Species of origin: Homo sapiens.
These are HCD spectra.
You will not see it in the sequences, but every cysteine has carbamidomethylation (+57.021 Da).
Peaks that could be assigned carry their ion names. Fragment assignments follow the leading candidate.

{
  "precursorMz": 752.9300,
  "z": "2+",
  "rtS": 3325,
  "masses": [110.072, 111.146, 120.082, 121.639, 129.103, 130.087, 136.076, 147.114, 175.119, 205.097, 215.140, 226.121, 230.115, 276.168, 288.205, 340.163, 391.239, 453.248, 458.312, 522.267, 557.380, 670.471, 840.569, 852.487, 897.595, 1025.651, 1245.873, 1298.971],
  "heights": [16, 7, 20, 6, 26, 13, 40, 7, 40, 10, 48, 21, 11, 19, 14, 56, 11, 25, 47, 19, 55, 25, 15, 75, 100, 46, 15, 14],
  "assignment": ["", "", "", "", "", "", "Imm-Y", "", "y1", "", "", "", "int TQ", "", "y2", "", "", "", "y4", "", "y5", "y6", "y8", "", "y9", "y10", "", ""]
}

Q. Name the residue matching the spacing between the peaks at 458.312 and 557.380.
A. Difference 99.068, in line with valine (V) (residue mass 99.068).

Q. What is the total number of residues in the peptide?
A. The peptide has 14 residues.

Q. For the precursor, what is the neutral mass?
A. That works out to 1503.845 Da: (m/z − 1.00728) × 2.

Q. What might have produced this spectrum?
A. YSTQQGGLIVGIIR
Chance of being right: 0.99

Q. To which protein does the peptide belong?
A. Rabphilin-3A (RPH3A, Q9Y2J0), residues 560 to 573.

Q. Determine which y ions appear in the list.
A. y1, y2, y4, y5, y6, y8, y9 and y10.

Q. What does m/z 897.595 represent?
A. Peak m/z 897.595 -> y9: the last 9 residues (GGLIVGIIR), charge 1+.

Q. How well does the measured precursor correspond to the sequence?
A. The m/z should be 752.9277 in theory, so the error is +3.0 ppm.